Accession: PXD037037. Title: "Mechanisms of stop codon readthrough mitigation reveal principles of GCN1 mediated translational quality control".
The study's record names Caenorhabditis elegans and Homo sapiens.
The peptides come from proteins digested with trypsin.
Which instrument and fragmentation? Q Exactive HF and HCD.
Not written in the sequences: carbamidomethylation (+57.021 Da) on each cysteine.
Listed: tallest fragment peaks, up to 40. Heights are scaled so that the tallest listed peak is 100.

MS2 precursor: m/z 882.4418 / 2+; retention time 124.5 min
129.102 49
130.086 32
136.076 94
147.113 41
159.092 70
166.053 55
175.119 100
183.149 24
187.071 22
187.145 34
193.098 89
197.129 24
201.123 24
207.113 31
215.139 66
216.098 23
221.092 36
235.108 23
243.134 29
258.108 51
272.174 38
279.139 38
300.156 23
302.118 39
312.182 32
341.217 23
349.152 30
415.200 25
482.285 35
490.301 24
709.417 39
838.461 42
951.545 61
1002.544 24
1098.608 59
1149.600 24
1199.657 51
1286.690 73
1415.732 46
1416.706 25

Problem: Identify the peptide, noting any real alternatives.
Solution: GYQESTFLENLGIHR (confident, 99%)

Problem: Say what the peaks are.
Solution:
* 136.08 = imm(Y)
* 175.12 = y1
* 193.10 = a2
* 215.14 = LE-CO internal
* 221.09 = b2
* 243.13 = LE internal
* 258.11 = QE internal
* 312.18 = y2
* 349.15 = b3
* 482.29 = y4
* 709.42 = y6
* 838.46 = y7
* 951.55 = y8
* 1098.61 = y9
* 1199.66 = y10
* 1286.69 = y11
* 1415.73 = y12

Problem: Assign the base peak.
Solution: Identity of m/z 175.119: y1 - the last residue (R), charge 1+.

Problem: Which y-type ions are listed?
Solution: y1, y2, y4, y6, y7, y8, y9, y10, y11 and y12.

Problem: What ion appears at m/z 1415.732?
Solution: m/z 1415.732 is y12: the last 12 residues (ESTFLENLGIHR), charge 1+.

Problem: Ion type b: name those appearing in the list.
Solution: b2 and b3.